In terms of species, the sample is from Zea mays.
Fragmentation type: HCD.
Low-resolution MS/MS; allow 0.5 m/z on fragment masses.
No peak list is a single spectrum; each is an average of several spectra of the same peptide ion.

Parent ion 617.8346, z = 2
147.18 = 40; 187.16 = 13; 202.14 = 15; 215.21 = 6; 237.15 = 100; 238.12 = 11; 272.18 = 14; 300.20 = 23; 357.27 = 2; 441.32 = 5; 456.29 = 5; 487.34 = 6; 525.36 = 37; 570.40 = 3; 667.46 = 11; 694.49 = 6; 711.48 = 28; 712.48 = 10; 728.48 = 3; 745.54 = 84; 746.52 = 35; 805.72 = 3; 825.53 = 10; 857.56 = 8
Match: YTPQWLWLK (0.85)
Mods: none
Calculated monoisotopic mass: 1233.6546 Da
Explained intensity: 55%
Bond coverage: 2 of 8
Ions assigned: 147.18 y1 | 745.54 y5 | 728.48 y5-17 | 237.15 a2 | 746.52 y5 M+1